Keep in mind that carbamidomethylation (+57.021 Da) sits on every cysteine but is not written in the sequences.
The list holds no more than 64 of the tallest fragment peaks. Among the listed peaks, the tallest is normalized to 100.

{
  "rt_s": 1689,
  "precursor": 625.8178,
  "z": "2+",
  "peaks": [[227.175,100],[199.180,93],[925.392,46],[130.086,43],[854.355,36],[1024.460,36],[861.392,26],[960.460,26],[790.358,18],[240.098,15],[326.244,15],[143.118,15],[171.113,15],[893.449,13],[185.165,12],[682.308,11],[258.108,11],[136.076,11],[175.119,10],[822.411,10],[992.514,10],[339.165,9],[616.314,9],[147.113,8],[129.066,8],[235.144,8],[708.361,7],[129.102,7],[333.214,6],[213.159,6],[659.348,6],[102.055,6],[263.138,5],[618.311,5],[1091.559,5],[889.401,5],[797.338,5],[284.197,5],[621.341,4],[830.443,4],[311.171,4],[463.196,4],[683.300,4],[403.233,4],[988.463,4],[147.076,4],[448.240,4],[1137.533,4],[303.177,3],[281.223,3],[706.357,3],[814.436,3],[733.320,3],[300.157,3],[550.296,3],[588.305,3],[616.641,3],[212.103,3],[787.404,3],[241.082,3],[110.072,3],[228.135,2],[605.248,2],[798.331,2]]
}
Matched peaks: y1 = 147.11, y3 = 333.21, y4 = 448.24, y6 = 682.31, y7 = 797.34, y8 = 854.36, y9 = 925.39, y9^2 = 463.20, y10 = 1024.46, b2 = 227.18, b3 = 326.24, y1-H2O = 129.10, y1-NH3 = 130.09, y6-CH4SO = 618.31, y8-CH4SO = 790.36, y9-CH4SO = 861.39, y10-CH4SO = 960.46, a2 = 199.18, internal AG = 129.07, internal VA-CO = 143.12, internal VA = 171.11, internal LV-CO = 185.17, internal LV = 213.16, internal VAG = 228.14, internal LVA = 284.20
Suggested sequence: ILVAGDSM(ox)DSVK
Probability correct: 99%
Mods: oxidation on M8
Chemical formula: C52H91N13O20S
Monoisotopic mass: 1249.6224 Da
Matched intensity: 72%
Bonds covered: 8 of 11
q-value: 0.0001
Protein's organism: Mus musculus
Observed mass: 1249.621 Da

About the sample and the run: Biological source: Mus musculus. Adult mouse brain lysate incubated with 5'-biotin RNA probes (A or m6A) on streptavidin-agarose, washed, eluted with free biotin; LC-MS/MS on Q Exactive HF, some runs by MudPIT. Sample conditions: material: brain lysate; extract: RNA pulldown eluate (biotin elution). Proteolysis was carried out with trypsin. Tandem mass spectra were obtained on Q Exactive HF.